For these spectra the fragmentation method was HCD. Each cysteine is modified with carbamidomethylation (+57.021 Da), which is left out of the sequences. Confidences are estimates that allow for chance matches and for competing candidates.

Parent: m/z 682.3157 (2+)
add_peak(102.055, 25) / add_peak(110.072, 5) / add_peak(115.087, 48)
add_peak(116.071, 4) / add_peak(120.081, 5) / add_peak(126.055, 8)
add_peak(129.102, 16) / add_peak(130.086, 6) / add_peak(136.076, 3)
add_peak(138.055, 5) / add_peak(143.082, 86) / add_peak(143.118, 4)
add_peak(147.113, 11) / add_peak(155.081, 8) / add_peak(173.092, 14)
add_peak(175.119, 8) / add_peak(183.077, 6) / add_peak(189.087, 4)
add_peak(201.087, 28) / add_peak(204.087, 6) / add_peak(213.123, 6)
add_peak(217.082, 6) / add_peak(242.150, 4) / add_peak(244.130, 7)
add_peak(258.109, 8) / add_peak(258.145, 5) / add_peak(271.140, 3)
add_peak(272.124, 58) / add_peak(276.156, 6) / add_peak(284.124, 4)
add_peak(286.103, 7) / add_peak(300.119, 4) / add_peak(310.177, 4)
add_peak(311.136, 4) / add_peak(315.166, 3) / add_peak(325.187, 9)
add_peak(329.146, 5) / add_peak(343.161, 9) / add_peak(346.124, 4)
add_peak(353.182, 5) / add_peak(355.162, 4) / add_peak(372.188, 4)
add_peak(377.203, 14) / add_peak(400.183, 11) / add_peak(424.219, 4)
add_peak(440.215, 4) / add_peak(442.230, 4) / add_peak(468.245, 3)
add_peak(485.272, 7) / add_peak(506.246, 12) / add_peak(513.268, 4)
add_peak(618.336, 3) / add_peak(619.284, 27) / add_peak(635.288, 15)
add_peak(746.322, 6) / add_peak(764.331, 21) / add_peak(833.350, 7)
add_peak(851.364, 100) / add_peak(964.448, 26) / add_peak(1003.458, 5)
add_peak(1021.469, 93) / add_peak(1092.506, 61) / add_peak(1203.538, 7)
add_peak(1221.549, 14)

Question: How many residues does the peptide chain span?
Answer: It has 13 residues.

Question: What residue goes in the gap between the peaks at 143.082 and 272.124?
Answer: Gap: 129.042 | Match: glutamate (E) | Residue mass: 129.043

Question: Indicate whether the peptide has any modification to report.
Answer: Yes, deamidation on Q12.

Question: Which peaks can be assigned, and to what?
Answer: 147.113 y1, 276.156 y2, 377.203 y3, 506.246 y4, 635.288 y5, 764.331 y6, 851.364 y7, 964.448 y8, 1021.469 y9, 1092.506 y10, 1221.549 y11, 143.082 b2, 272.124 b3, 343.161 b4, 400.183 b5, 513.268 b6, 129.102 y1-H2O, 130.086 y1-NH3, 258.145 y2-H2O, 746.322 y6-H2O, 833.350 y7-H2O, 1003.458 y9-H2O, 1203.538 y11-H2O, 115.087 a2, 244.130 a3, 315.166 a4, 372.188 a5, 485.272 a6, 173.092 int. AE-CO, 183.077 int. AE-H2O, 189.087 int. SE-CO, 201.087 int. AE, 217.082 int. SE, 242.150 int. AGL, 258.109 int. EAG, 329.146 int. AEAG, 346.124 int. SEE, 102.055 immonium E

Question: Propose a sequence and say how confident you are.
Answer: {"AAEAGLSEEETQ[Deamidated]K": "near certain, 99%"}

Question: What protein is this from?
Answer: Homeodomain-only protein (HOPX, Q9BPY8), residues 37 to 49.

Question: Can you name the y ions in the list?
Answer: y1, y2, y3, y4, y5, y6, y7, y8, y9, y10 and y11.